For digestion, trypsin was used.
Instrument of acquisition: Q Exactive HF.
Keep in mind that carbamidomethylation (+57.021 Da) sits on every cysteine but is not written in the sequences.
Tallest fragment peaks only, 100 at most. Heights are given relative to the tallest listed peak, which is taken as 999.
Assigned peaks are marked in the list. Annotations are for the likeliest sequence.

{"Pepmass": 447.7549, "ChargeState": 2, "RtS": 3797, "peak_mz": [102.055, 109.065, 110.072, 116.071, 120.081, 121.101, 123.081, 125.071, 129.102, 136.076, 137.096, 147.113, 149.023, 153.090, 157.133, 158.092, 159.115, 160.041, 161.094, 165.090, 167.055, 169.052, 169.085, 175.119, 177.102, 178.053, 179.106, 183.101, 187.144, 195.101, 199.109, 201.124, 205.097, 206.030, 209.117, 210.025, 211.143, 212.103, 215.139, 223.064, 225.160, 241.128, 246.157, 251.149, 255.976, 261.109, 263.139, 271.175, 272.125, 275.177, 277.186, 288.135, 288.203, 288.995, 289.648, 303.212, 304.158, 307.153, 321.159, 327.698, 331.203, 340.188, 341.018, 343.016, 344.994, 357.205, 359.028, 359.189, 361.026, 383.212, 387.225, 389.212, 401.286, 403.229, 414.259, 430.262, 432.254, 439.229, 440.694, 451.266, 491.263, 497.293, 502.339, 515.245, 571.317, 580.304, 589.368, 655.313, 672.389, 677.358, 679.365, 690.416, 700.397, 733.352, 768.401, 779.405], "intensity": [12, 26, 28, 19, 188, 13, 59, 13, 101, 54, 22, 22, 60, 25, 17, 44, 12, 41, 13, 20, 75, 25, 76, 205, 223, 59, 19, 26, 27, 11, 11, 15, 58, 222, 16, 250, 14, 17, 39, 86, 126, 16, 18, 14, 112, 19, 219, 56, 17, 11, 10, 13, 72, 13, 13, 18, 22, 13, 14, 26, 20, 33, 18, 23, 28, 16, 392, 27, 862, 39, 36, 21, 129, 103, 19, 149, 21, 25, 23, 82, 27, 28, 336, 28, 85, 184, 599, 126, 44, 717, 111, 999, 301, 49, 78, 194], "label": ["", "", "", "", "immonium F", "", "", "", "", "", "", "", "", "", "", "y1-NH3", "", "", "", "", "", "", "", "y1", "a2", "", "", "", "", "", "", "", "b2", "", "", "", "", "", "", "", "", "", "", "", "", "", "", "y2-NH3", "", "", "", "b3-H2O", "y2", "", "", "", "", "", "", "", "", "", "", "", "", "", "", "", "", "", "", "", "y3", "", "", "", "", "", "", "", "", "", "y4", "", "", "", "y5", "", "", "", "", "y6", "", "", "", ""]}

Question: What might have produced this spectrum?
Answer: GFTSTILR
Confidence in the match: 99%